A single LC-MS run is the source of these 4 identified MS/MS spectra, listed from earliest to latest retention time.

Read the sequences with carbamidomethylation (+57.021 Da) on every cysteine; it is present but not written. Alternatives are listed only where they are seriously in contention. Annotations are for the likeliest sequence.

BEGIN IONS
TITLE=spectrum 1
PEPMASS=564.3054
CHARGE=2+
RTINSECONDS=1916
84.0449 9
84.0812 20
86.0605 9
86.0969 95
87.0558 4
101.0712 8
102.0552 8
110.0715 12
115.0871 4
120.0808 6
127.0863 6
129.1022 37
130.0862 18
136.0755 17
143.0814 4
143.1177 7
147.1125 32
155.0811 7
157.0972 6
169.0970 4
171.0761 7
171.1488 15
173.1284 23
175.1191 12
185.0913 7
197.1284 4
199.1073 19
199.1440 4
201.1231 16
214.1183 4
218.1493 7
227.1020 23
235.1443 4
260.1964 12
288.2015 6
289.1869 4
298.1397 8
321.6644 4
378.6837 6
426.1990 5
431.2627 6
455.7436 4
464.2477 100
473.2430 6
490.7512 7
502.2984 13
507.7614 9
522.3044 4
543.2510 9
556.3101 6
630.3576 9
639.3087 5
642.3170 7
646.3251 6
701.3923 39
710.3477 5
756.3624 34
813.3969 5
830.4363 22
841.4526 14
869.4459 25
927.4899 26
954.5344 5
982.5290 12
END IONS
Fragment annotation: 147.1125 [y1 +K], 218.1493 [y2 +A], 289.1869 [y3 +A], 431.2627 [y5 +AA], 502.2984 [y6 +A], 630.3576 [y7 +Q], 701.3923 [y8 +A], 830.4363 [y9 +E], 927.4899 [y10 +P], 464.2477 [y10++], 507.7614 [y11++ +S], 201.1231 [b2 +IS], 129.1022 [y1-H2O], 130.0862 [y1-NH3], 173.1284 [a2], 115.0871 [AA-CO internal], 143.0814 [AA internal], 157.0972 [SP-CO internal], 185.0913 [SP internal], 199.1073 [PE-CO internal], 214.1183 [AAA internal], 227.1020 [PE internal], 298.1397 [PEA internal], 426.1990 [PEAQ internal], 84.0449 [E-H2O immonium], 84.0812 [K-NH3 immonium], 86.0969 [L/I immonium], 101.0712 [Q immonium], 102.0552 [E immonium]
Candidates, best first:
- ISPEAQAAAAAK (99%)

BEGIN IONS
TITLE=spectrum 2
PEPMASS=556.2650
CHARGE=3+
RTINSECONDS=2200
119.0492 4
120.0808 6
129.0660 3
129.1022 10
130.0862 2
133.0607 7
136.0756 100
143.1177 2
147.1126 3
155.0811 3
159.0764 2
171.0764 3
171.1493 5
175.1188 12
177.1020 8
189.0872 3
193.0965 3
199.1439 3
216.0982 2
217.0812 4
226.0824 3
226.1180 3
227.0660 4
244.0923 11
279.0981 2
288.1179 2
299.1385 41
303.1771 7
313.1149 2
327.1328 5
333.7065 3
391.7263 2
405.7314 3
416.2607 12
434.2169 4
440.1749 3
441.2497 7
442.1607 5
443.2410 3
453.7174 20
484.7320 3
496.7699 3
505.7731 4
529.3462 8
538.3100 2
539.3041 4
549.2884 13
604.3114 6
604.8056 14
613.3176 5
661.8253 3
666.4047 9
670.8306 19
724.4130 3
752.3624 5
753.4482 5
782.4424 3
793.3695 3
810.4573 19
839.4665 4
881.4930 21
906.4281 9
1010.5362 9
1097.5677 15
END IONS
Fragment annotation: 175.1188 [y1 +R], 303.1771 [y2 +Q], 416.2607 [y3 +I], 529.3462 [y4 +I], 666.4047 [y5 +H], 333.7065 [y5++], 810.4573 [y7 +GS], 405.7314 [y7++], 881.4930 [y8 +A], 441.2497 [y8++], 1010.5362 [y9 +E], 505.7731 [y9++], 1097.5677 [y10 +S], 549.2884 [y10++], 613.3176 [y11++ +Q], 670.8306 [y12++ +N[Deamidated]], 752.3624 [y13++ +Y], 327.1328 [b2 +YY], 442.1607 [b3 +N[Deamidated]], 496.7699 [y9-H2O++], 604.3114 [y11-H2O++], 604.8056 [y11-NH3++], 661.8253 [y12-H2O++], 299.1385 [a2], 129.0660 [AG internal], 189.0872 [SE-CO internal], 216.0982 [QS internal], 217.0812 [SE internal], 244.0923 [N[Deamidated]Q internal], 279.0981 [YN[Deamidated] internal], 288.1179 [SEA internal], 136.0756 [Y immonium]
Candidates, best first:
- YYN[Deamidated]QSEAGSHIIQR (99%)

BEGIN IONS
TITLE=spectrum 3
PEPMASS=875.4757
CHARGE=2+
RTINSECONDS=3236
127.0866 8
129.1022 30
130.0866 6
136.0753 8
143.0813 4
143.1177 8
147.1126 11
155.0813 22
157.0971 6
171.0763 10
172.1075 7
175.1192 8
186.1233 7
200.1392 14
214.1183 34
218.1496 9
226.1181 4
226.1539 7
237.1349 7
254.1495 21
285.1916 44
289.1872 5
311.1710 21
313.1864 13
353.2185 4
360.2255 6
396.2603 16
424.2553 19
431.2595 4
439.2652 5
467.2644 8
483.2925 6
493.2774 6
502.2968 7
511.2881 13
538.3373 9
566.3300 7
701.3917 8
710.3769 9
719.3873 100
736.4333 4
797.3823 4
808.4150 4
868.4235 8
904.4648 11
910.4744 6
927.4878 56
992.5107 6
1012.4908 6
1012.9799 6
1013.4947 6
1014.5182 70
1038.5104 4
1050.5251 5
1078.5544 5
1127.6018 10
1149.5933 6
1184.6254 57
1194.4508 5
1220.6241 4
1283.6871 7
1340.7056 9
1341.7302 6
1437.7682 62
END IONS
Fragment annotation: 147.1126 [y1 +K], 218.1496 [y2 +A], 289.1872 [y3 +A], 360.2255 [y4 +A], 431.2595 [y5 +A], 502.2968 [y6 +A], 701.3917 [y8 +AQ], 927.4878 [y10 +PE], 1014.5182 [y11 +S], 1127.6018 [y12 +I], 1184.6254 [y13 +G], 1283.6871 [y14 +V], 1340.7056 [y15 +G], 1437.7682 [y16 +P], 719.3873 [y16++], 157.0971 [b2 +VG], 214.1183 [b3 +G], 313.1864 [b4 +V], 467.2644 [b6 +PG], 566.3300 [b7 +V], 736.4333 [b9 +GI], 130.0866 [y1-NH3], 200.1392 [y2-H2O], 710.3769 [y16-H2O++], 129.1022 [a2], 186.1233 [a3], 285.1916 [a4], 439.2652 [a6], 538.3373 [a7], 127.0866 [PG-CO internal], 143.0813 [AA internal], 155.0813 [PG internal], 254.1495 [GVP internal], 311.1710 [GGVP internal], 353.2185 [VPGV internal], 424.2553 [PGVGI internal], 511.2881 [PGVGIS internal]
Candidates, best first:
- VGGVPGVGISPEAQAAAAAK (99%)

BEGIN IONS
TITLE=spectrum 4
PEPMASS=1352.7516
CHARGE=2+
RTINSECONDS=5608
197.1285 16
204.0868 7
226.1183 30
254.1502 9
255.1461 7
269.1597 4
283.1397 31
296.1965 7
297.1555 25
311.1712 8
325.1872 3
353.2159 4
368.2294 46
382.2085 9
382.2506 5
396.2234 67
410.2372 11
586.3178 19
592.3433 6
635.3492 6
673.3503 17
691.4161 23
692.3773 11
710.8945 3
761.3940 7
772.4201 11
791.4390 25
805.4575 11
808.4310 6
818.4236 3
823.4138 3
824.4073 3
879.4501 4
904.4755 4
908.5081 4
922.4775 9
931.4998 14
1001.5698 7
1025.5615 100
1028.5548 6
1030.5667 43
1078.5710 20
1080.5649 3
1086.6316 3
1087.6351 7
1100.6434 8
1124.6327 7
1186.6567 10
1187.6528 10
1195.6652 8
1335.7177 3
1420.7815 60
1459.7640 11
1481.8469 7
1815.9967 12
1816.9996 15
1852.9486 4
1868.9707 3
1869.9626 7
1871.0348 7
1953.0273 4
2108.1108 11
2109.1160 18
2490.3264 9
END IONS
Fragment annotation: 586.3178 [y6], 673.3503 [y7 +S], 772.4201 [y8 +V], 1025.5615 [y11 +PGV], 1124.6327 [y12 +V], 1195.6652 [y13 +A], 1420.7815 [y16 +PGA], 710.8945 [y16++], 1815.9967 [y21], 908.5081 [y21++], 226.1183 [PGA internal], 254.1502 [VPG internal], 283.1397 [PGAG internal], 296.1965 [PVV internal], 297.1555 [PGAA internal], 325.1872 [VPGA internal], 353.2159 [VVPG internal], 396.2234 [PGAGI internal], 1816.9996 [y21 13C]
Candidates, best first:
- [Acetyl]-GVPGAGIPVVPGAGIPGAAVPGVVSPEAAAK (90%)

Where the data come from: Taxon: Homo sapiens. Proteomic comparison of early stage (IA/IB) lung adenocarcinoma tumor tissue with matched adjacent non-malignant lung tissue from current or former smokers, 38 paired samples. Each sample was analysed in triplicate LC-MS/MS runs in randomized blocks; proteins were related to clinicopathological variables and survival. Experimental condition: material: lung tissue; clinical group: lung adenocarcinoma tumor; method: nanoLC-MS/MS, Q Exactive Plus, data-dependent, label-free. Which fragmentation method? HCD.